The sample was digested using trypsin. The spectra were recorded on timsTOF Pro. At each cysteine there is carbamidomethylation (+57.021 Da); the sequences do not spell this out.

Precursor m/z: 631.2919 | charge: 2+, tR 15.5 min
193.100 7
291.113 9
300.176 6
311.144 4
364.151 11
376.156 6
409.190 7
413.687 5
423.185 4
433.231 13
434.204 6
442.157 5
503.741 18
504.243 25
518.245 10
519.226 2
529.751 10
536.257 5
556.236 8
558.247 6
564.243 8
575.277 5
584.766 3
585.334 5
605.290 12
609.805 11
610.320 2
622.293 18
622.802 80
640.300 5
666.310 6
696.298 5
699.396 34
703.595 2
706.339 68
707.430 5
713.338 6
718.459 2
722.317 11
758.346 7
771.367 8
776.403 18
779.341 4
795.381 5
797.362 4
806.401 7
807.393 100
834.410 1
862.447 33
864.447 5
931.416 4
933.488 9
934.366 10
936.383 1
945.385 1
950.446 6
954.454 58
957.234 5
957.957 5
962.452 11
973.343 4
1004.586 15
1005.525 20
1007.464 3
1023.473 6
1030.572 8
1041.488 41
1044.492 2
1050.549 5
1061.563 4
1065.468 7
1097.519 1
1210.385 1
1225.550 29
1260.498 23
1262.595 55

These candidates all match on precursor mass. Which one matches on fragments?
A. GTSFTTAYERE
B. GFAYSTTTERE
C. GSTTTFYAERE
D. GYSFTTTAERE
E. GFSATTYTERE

D, peptide GYSFTTTAERE.

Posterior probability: 0.99
Assignments:
| m/z | ion |
|---|---|
| 193.100 | a2 |
| 504.243 | y4 |
| 556.236 | b5 |
| 605.290 | y5 |
| 622.293 | precursor-H2O 2+ |
| 706.339 | y6 |
| 758.346 | b7 |
| 807.393 | y7 |
| 954.454 | y8 |
| 1023.473 | y9-H2O |
| 1041.488 | y9 |